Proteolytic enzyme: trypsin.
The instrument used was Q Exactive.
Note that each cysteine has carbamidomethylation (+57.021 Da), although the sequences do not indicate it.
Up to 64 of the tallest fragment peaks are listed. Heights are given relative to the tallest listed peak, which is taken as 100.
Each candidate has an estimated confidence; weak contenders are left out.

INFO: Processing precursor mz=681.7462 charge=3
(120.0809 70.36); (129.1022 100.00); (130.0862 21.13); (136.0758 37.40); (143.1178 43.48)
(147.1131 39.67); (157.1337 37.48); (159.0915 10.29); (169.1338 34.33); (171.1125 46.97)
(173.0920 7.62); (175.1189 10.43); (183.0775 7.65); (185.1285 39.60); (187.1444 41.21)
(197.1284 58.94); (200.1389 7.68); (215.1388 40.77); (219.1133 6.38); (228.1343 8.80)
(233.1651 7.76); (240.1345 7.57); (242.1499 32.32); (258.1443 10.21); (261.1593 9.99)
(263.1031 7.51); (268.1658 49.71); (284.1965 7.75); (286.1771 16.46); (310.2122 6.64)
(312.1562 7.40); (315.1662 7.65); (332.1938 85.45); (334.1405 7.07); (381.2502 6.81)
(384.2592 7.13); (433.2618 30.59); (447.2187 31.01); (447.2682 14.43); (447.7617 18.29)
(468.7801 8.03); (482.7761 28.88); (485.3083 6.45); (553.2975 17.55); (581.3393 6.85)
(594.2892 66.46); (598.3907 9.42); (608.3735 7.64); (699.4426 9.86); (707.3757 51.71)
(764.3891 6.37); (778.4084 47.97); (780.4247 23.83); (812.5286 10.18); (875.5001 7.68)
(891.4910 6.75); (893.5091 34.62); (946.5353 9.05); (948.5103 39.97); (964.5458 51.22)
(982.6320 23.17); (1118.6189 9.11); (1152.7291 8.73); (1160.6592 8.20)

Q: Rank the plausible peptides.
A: AKLTALTLLGLGLALFDGQK (99%)

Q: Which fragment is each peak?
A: [(129.1022, "y1-H2O"), (332.1938, "y3"), (120.0809, "F immonium"), (594.2892, "y5"), (707.3757, "y6"), (268.1658, "internal LTA-H2O"), (778.4084, "y7"), (948.5103, "y9"), (147.1131, "y1"), (242.1499, "internal GLA"), (447.2187, "y4"), (982.6320, "b10"), (130.0862, "y1-NH3"), (286.1771, "internal LTA"), (258.1443, "y2-NH3"), (812.5286, "b8"), (699.4426, "b7"), (598.3907, "b6"), (1118.6189, "y11"), (228.1343, "internal GLG"), (1152.7291, "b12"), (284.1965, "internal LLG"), (200.1389, "b2"), (315.1662, "y3-NH3"), (891.4910, "y8"), (485.3083, "b5")]

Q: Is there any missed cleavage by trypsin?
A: 1, on the C-terminal side of K2.

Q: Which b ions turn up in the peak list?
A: b2, b5, b6, b7, b8, b10 and b12.

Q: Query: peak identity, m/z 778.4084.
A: Peak m/z 778.4084 -> y7: the last 7 residues (ALFDGQK), charge 1+.